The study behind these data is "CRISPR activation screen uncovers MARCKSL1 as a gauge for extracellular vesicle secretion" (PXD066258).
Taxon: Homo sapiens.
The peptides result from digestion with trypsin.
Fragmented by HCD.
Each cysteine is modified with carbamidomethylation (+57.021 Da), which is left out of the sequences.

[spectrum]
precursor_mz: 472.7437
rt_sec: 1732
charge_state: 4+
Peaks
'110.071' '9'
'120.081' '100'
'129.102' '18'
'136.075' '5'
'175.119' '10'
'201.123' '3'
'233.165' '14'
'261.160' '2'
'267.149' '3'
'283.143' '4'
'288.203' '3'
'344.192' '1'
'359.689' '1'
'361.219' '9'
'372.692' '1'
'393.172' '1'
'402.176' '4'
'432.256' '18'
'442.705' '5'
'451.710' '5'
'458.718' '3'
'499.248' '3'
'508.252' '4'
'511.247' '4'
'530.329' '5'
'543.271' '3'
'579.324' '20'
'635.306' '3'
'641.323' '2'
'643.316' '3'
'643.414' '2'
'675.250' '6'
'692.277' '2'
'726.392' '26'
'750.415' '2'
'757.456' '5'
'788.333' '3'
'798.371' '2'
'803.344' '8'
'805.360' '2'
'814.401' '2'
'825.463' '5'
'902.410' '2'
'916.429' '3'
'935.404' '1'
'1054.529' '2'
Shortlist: {"FLCERNDKVFFASVR": 0.99}
Modified residues: only the fixed ones
Monoisotopic mass: 1886.9461 Da
Precursor error: -0.2 ppm
Share of listed intensity explained: 66%
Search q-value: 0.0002
Neutral mass: 1886.946 Da
Order not fixed by the main ion series: F1-L2, C3-D7, S13-V14
Marked peaks: immonium F = 120.081 | y6 = 726.392 | y5 = 579.324 | y4 = 432.256 | a2 = 233.165 | y1 = 175.119 | y3 = 361.219 | b6-17 = 803.344 | y7 = 825.463 | b6-17^2 = 402.176 | y13^3 = 543.271 | b2 = 261.160 | y13^2 = 814.401 | y3-17 = 344.192 | b7 = 935.404